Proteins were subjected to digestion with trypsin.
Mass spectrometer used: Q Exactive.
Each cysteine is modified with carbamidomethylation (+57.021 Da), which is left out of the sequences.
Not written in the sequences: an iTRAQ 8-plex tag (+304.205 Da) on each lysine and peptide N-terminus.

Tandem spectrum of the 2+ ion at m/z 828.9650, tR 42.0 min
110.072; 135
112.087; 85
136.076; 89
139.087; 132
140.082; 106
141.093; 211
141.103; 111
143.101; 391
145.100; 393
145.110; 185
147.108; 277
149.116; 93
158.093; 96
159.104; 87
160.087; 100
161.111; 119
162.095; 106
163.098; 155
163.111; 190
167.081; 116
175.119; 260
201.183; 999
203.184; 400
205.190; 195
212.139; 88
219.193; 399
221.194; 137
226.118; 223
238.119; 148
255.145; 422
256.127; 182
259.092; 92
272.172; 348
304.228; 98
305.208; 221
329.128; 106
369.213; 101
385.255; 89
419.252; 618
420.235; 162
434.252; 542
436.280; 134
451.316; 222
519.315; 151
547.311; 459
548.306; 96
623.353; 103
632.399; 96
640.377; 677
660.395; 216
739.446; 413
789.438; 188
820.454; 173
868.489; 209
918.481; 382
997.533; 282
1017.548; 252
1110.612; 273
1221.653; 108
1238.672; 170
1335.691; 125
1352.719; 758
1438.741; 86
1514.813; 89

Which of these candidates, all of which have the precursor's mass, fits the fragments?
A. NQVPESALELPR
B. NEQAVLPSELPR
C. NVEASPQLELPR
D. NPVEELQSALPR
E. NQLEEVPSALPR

E, that is, NQLEEVPSALPR. b and y ions matched to peaks: 7 for A, 6 for B, 5 for C, 5 for D and 15 for E.

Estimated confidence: almost certain
Fragment ions: 112.087 = imm(R-NH3) | 158.093 = y1-NH3 | 175.119 = y1 | 238.119 = PSA-H2O internal | 255.145 = y2-NH3 | 256.127 = PSA internal | 259.092 = EE internal | 272.172 = y2 | 369.213 = PSAL internal | 385.255 = y3 | 419.252 = b1 | 519.315 = a2 | 547.311 = b2 | 623.353 = y6-NH3 | 632.399 = a3 | 640.377 = y6 | 660.395 = b3 | 739.446 = y7 | 789.438 = b4 | 820.454 = precursor-NH3++ | 868.489 = y8 | 918.481 = b5 | 997.533 = y9 | 1017.548 = b6 | 1110.612 = y10 | 1221.653 = y11-NH3 | 1238.672 = y11